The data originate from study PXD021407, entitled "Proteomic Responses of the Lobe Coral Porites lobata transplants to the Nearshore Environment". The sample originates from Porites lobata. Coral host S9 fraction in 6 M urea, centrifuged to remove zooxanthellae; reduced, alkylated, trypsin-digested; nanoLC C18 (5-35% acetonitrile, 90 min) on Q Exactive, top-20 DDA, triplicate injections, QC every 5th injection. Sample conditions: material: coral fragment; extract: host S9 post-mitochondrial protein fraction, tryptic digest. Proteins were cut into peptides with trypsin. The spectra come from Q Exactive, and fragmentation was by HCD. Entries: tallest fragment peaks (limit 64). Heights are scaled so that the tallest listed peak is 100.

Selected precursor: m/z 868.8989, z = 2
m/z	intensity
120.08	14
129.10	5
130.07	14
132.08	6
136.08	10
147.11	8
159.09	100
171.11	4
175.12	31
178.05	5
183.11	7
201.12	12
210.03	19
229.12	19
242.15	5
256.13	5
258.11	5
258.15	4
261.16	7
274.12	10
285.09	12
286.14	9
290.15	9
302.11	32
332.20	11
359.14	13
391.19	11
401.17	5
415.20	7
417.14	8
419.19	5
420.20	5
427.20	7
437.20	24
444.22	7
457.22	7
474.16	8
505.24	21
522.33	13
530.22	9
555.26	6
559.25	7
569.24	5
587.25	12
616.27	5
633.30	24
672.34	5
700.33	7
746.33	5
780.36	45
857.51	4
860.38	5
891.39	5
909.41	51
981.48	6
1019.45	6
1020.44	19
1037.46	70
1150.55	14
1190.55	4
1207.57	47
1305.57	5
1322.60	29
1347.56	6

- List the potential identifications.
  LDWDGLQEFQNTDR (99%)

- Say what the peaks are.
  175.12 = y1, 290.15 = y2, 391.19 = y3, 505.24 = y4, 633.30 = y5, 780.36 = y6, 909.41 = y7, 1037.46 = y8, 1150.55 = y9, 1207.57 = y10, 1322.60 = y11, 229.12 = b2, 415.20 = b3, 530.22 = b4, 587.25 = b5, 700.33 = b6, 616.27 = y5-NH3, 891.39 = y7-H2O, 1019.45 = y8-H2O, 1020.44 = y8-NH3, 1190.55 = y10-NH3, 1305.57 = y11-NH3, 746.33 = y12-NH3^2, 569.24 = b5-H2O, 201.12 = a2, 559.25 = a5, 672.34 = a6, 860.38 = precursor-NH3^2, 171.11 = int GL, 242.15 = int LQ, 258.11 = int QE, 274.12 = int DW-CO, 286.14 = int DGL, 302.11 = int DW, 359.14 = int WDG, 417.14 = int DWD, 474.16 = int DWDG, 120.08 = imm(F), 159.09 = imm(W)

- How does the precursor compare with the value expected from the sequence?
  The calculated value is m/z 868.8974, and the resulting error is +1.8 ppm.

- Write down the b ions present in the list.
  b2, b3, b4, b5 and b6.